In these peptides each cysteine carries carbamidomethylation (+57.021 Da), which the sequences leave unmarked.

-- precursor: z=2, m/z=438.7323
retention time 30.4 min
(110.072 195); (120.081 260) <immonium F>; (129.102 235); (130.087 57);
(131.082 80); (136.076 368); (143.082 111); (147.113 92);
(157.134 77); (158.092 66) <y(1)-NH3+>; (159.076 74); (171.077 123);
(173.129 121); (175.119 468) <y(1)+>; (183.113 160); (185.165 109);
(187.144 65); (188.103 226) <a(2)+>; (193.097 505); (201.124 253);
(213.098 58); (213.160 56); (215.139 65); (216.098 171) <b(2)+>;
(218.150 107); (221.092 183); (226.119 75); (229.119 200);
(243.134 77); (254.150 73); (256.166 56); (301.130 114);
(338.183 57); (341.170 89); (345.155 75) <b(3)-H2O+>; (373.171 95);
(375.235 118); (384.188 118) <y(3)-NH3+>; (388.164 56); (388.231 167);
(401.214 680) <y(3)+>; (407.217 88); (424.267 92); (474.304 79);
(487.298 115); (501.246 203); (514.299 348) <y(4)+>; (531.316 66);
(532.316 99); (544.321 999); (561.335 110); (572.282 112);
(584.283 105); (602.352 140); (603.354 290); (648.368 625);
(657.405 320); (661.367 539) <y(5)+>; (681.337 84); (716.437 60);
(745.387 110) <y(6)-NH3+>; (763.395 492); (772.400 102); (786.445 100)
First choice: NTFIPER
Reliability: 99%
Mass error: -0.1 ppm | Explained intensity: 26% | Backbone bonds with an ion: 4 of 6 | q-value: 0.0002 | Residues whose order the peaks leave open: N1-T2, P5-E6
Another precursor seems to contribute: GYIGVVNR, 2+, precursor 439.25. Ions: b(2)+ 221.092, y(3)+ 388.231, y(4)+ 487.298, y(5)+ 544.321, y(6)+ 657.405

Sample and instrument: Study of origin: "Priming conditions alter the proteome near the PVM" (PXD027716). The sample analysed here came from Mus musculus. Sample conditions: strain: T. gondii ME49 expressing GFP and luciferase; material: bone marrow-derived dendritic cells; treatment: Toxoplasma gondii infection; time: 2 h post-infection. Proteolysis was carried out with trypsin. Mass spectrometer Q Exactive HF, fragmentation HCD.